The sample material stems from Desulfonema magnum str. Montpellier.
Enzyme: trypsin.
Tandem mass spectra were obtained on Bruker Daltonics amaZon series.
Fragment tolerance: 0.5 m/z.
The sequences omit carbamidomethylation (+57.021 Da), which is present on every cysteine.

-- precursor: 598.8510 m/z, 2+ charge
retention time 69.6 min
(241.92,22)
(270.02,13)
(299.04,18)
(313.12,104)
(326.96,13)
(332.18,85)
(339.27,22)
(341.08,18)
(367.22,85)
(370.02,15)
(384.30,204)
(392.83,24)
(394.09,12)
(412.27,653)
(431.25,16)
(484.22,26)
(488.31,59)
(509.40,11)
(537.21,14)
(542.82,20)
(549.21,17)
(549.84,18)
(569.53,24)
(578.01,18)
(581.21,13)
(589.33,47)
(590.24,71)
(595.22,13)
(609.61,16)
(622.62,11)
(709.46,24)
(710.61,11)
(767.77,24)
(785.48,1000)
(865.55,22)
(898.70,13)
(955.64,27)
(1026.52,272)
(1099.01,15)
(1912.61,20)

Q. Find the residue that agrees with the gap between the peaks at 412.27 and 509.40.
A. The spacing comes out at 97.13. That corresponds to proline (P), residue mass 97.05.

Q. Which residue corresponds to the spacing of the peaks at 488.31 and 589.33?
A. gap=101.02; residue=threonine (T); residue mass=101.05

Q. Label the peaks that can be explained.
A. 332.18 is y3+, 431.25 is y4+, 488.31 is y5+, 589.33 is y6+, 785.48 is y8+, 955.64 is y10+, 1026.52 is y11+, 412.27 is b5+, 509.40 is b6+, 709.46 is b8+, 865.55 is b10+, 384.30 is a5+, 710.61 is b8+ isotope

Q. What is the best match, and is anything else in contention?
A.
1. VAAGLPVTGVNAK: almost certain, 99%

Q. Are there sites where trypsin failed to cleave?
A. Zero missed sites.

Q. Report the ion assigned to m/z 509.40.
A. At m/z 509.40 the ion is b6+, which denotes the first 6 residues (VAAGLP), charge 1+.